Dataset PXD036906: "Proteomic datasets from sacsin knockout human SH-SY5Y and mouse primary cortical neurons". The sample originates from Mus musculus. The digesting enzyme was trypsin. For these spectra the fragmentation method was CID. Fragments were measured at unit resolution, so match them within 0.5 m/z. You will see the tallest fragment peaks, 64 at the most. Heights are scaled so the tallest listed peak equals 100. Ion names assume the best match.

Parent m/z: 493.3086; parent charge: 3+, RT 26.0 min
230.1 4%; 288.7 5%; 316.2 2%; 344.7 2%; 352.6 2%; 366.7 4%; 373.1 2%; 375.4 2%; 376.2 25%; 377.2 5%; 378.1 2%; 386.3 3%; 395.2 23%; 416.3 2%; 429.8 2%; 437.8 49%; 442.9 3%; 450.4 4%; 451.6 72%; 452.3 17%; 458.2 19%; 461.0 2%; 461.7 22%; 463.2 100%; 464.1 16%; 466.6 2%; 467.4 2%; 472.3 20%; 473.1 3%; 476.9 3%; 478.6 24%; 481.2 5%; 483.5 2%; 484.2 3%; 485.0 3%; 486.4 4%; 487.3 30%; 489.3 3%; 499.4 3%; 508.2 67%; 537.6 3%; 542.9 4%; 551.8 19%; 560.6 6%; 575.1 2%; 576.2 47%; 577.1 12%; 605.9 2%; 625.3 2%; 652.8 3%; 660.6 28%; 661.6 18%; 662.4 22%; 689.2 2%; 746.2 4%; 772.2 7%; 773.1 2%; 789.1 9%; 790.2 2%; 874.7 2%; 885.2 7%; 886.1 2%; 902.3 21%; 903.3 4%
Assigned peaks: 376.2 is y1, 463.2 is y2, 576.2 is y3, 689.2 is y4, 746.2 is y5, 366.7 is b5(2+), 789.1 is b6, 395.2 is b6(2+), 902.3 is b7, 451.6 is b7(2+), 508.2 is b8(2+), 551.8 is b9(2+), 487.3 is precursor-H2O(3+), 377.2 is y1 M+1, 464.1 is y2 M+1, 577.1 is y3 M+1, 790.2 is b6 M+1, 903.3 is b7 M+1
Putative peptide: (tmt)-RGTSTGIISK(tmt) (prob. 99%)
PTMs: a TMT 6/10/11-plex tag on the N-terminus and a TMT 6/10/11-plex tag on K10 | Elemental formula: C58[13C]8H118N16[15N]2O19 | Calculated mass: 1476.9030 Da | Matched intensity: 58% | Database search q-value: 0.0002 | Taxon: Mus musculus | Precursor neutral mass: 1476.904 Da | Order not fixed by the main ion series: R1-T5